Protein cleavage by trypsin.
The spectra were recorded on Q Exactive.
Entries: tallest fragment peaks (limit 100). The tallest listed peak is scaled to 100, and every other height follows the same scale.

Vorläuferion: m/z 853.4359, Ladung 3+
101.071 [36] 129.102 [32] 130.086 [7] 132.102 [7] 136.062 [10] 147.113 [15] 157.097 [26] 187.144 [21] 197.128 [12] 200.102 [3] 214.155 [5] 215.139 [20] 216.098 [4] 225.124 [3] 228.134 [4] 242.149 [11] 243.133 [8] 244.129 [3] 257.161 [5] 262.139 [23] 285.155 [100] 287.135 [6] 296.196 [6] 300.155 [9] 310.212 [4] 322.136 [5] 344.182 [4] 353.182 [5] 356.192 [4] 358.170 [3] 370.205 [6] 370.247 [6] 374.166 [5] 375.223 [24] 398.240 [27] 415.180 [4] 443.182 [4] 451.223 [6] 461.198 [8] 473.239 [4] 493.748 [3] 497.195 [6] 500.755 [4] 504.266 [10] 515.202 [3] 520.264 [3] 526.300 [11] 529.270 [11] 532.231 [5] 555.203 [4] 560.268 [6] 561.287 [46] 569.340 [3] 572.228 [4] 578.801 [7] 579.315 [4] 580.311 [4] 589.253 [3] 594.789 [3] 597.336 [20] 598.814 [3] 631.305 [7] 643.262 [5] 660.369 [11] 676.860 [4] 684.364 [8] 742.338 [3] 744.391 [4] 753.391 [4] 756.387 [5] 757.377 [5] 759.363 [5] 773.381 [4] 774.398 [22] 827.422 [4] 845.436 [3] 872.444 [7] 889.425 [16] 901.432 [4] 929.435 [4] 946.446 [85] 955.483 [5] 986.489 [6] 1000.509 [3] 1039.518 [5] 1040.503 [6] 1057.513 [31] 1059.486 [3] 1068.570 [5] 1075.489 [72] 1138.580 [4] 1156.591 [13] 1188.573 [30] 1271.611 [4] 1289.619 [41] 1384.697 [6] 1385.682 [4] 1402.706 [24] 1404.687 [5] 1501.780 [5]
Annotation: y1 +K 147.113, y2 +D 262.139, y3 +L 375.223, y4 +E 504.266, y5 +G 561.287, y7 +NV 774.398, y8 +D 889.425, y9 +G 946.446, y10 +E 1075.489, y11 +L 1188.573, y11^2 594.789, y12 +T 1289.619, y13 +L 1402.706, y14 +V 1501.780, b2 +GV 157.097, b3 +Q 285.155, b4 +I 398.240, b5 +Q 526.300, b6 +A 597.336, b7 +S 684.364, b10 +SSQ 986.489, b12 +AV 1156.591, y1-NH3 130.086, y2-H2O 244.129, y7-H2O 756.387, y7-NH3 757.377, y12-H2O 1271.611, y13-H2O 1384.697, y13-NH3 1385.682, b6-NH3 580.311, b8-H2O 753.391, b11-H2O 1039.518, b11-NH3 1040.503, b12-H2O 1138.580, a2 129.102, a3 257.161, a4 370.247, a6 569.340, int LT-CO 187.144, int LT-H2O 197.128, int QA 200.102, int QI-CO 214.155, int LT 215.139, int SQ 216.098, int LE-H2O 225.124, int VQ 228.134, int QI 242.149, int LE 243.133, int QAS 287.135, int LEG 300.155, int TLE 344.182, int QIQ 370.205, int QASS 374.166, int LEGD 415.180, imm Q 101.071
Top hit: GVQIQASSSQAVLTLEGDNVGELDK
Assignment confidence: almost certain, 99%
Also possible: none
Chemical formula: C107H180N30O42
Calculated monoisotopic mass: 2557.2871 Da
Error: -0.5 ppm
Cleavages seen: 20 of 24
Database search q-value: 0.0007
Precursor neutral mass: 2557.286 Da
Stretches of unproven order: G1-V2, S8-Q10, N19-V20